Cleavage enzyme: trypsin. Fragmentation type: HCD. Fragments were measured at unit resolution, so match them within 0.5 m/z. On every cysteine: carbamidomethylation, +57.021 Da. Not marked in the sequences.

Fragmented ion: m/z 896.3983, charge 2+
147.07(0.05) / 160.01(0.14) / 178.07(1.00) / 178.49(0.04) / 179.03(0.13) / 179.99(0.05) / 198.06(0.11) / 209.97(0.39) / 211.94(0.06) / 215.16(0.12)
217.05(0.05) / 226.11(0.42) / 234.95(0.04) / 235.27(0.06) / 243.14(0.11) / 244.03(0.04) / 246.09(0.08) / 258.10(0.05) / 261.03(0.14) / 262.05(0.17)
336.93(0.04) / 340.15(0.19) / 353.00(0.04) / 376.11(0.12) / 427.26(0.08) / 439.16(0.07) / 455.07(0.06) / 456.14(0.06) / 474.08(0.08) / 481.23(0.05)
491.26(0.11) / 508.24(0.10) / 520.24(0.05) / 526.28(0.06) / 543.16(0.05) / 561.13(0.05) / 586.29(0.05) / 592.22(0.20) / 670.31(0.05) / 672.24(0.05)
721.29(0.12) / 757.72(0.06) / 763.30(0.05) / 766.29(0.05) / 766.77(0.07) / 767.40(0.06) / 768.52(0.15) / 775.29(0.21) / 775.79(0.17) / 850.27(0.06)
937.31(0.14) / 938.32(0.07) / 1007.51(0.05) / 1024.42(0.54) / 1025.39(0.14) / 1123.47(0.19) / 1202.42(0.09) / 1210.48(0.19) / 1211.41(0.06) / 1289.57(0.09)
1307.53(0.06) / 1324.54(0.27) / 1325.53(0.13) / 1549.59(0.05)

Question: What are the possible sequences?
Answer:
#1 LEPQNSVSSEETDDNK (confidence 99%)

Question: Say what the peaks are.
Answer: y1 (147.07), y2 (261.03), y3 (376.11), y4 (491.26), y5 (592.22), y6 (721.29), y7 (850.27), y8 (937.31), y9 (1024.42), y10 (1123.47), y11 (1210.48), y12 (1324.54), y14 (1549.59), y14^2 (775.29), b2 (243.14), b3 (340.15), b7 (768.52), y4-NH3 (474.08), y9-NH3 (1007.51), y12-NH3 (1307.53), a2 (215.16), y8 13C (938.32), y9 13C (1025.39), y11 13C (1211.41), y12 13C (1325.53)

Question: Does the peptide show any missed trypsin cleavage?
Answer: Missed cleavages: none.

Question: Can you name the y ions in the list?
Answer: y1, y2, y3, y4, y5, y6, y7, y8, y9, y10, y11, y12 and y14.

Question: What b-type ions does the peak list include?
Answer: b2, b3 and b7.

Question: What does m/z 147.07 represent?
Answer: The signal at m/z 147.07 is annotated y1: the last residue (K), charge 1+.